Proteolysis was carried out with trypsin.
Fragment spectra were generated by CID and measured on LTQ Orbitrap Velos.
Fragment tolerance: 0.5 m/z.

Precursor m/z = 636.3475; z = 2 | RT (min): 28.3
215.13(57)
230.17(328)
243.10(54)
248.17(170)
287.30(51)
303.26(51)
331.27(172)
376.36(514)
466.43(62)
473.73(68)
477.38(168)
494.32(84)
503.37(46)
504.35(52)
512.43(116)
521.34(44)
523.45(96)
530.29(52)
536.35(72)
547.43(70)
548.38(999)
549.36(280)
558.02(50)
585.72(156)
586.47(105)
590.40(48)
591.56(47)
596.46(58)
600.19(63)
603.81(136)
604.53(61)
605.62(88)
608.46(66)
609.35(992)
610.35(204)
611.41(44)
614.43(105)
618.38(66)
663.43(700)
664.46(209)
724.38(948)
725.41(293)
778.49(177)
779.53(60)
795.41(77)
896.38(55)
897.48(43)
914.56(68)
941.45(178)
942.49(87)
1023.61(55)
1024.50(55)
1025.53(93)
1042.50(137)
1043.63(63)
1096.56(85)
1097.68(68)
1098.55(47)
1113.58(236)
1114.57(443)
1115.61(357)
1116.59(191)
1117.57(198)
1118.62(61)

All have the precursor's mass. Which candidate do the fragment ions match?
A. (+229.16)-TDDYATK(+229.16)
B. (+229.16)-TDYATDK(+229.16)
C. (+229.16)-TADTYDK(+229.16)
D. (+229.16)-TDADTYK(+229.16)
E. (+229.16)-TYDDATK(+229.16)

Choose E, (+229.16)-TYDDATK(+229.16). Matched b and y ion counts: 8 for A, 6 for B, 5 for C, 4 for D and 12 for E.

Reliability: high
Peak labels: a1 (303.26) | b1 (331.27) | y1 (376.36) | a2 (466.43) | y2 (477.38) | b2 (494.32) | y3 (548.38) | y3 isotope (549.36) | b3 (609.35) | b3 isotope (610.35) | y4 (663.43) | y4 isotope (664.46) | b4 (724.38) | b4 isotope (725.41) | y5 (778.49) | y5 isotope (779.53) | b5 (795.41) | b6 (896.38) | y6 (941.45) | y6 isotope (942.49)